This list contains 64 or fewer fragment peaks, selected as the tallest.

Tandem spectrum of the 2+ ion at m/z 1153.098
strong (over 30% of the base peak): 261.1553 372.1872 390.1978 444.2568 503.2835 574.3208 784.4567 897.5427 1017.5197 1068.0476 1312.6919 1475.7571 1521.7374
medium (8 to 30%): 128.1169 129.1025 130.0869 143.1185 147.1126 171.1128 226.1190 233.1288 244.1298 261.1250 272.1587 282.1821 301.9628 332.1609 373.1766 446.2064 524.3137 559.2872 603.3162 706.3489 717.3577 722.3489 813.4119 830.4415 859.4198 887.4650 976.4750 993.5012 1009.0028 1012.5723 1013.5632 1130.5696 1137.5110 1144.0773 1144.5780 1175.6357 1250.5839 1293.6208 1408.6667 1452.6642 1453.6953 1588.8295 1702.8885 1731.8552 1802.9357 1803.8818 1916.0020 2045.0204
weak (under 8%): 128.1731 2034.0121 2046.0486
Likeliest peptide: GITPYANLYHYDLPLALENK
Confidence: 0.99
Other possibilities: -
Modified residues: none | Bond coverage: 16 of 19 | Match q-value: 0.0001 | Measured neutral mass: 2304.181 Da | Order taken from the database: G1-I2, P4-Y5, P14-L15
Peak labels: [(129.1025, "y1-H2O"), (130.0869, "y1-NH3"), (143.1185, "a2"), (147.1126, "y1"), (171.1128, "b2"), (233.1288, "internal PY-CO"), (244.1298, "y2-NH3"), (261.1250, "internal PY"), (261.1553, "y2"), (272.1587, "b3"), (282.1821, "internal PLA"), (332.1609, "internal PYA"), (372.1872, "y3-H2O"), (373.1766, "y3-NH3"), (390.1978, "y3"), (446.2064, "internal PYAN"), (503.2835, "y4"), (559.2872, "internal PYANL"), (574.3208, "y5"), (603.3162, "b6"), (717.3577, "b7"), (722.3489, "internal PYANLY"), (784.4567, "y7"), (813.4119, "b8-NH3"), (830.4415, "b8"), (887.4650, "y15 2+"), (897.5427, "y8"), (976.4750, "b9-NH3"), (993.5012, "b9"), (1009.0028, "y17-NH3 2+"), (1012.5723, "y9"), (1017.5197, "y17 2+"), (1068.0476, "y18 2+"), (1130.5696, "b10"), (1144.0773, "prec-H2O 2+"), (1144.5780, "prec-NH3 2+"), (1175.6357, "y10"), (1293.6208, "b11"), (1312.6919, "y11"), (1408.6667, "b12"), (1475.7571, "y12"), (1521.7374, "b13"), (1588.8295, "y13"), (1702.8885, "y14"), (1731.8552, "b15"), (1802.9357, "b16"), (1916.0020, "b17"), (2034.0121, "y17"), (2045.0204, "b18")]

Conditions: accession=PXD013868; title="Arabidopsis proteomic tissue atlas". Derived from Arabidopsis thaliana. Recorded for this sample: strain: Columbia-0; genotype: wild type. Cleavage enzyme: trypsin. Tandem mass spectra were obtained on Q Exactive HF by means of HCD fragmentation.